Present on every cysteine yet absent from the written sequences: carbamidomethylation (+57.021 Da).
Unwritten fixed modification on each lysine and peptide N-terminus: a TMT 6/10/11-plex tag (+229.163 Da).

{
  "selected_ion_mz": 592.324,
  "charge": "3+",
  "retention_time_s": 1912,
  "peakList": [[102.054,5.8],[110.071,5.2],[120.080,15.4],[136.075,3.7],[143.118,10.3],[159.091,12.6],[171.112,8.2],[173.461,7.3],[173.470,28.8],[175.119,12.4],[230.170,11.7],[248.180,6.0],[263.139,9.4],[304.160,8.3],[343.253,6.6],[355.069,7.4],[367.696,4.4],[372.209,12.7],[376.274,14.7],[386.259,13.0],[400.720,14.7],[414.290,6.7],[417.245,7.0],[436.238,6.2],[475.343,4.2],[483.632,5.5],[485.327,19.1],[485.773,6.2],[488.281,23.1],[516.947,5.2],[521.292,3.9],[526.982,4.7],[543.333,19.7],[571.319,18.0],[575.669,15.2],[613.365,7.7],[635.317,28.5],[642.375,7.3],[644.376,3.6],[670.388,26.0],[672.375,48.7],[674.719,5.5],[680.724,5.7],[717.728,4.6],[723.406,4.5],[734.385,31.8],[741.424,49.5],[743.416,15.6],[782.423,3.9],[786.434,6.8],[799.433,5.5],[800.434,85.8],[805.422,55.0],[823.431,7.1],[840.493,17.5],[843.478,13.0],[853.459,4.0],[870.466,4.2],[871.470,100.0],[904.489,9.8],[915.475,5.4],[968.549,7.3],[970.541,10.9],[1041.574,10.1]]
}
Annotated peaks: 871.47 -> b7 | 800.43 -> b6 | 805.42 -> y7 | 741.42 -> y7-CH4SO | 672.38 -> b4 | 734.39 -> y6 | 635.32 -> y5 | 670.39 -> y6-CH4SO | 488.28 -> y4 | 543.33 -> b3 | 571.32 -> y5-CH4SO | 840.49 -> y8-CH4SO | 743.42 -> b5 | 843.48 -> a7 | 175.12 -> y1 | 230.17 -> intact tag | 970.54 -> b8 | 143.12 -> internal AV-CO | 1041.57 -> b9 | 904.49 -> y8 | 304.16 -> y2 | 171.11 -> internal AV | 968.55 -> y10-CH4SO | 417.25 -> y3 | 414.29 -> b2 | 343.25 -> b1 | 102.05 -> imm(E) | 367.70 -> y6²⁺ | 853.46 -> b7-H2O | 782.42 -> b6-H2O | 644.38 -> a4
Leading candidate: IAEEAGAVAVM[+15.9949]ALER (prob. 0.99)
Mods: oxidation on M11; Monoisotopic mass: 1773.9498 Da; Matched intensity: 70%; Bond coverage: 14 of 14; Source protein: pyridoxal 5'-phosphate synthase (glutamine hydrolyzing) (CTHT_0037170, G0S7V9); Location: 43-57; Species: Chaetomium thermophilum

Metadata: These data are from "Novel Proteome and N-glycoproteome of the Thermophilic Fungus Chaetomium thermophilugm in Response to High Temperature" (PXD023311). The sample was sourced from Thermochaetoides thermophila. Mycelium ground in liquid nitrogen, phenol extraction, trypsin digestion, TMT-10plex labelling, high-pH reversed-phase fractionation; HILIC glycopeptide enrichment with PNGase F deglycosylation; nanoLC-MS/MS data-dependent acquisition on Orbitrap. Experimental condition: strain: CGMCC 3.17990; material: mycelium; medium: CCM medium; time: 3 days growth; temperature: 30, 50 and 55 °C mixed in one TMT set; fraction: 13. Peptides were generated by digestion with trypsin. The fragmentation method was HCD, and the measurements were made on Q Exactive Plus.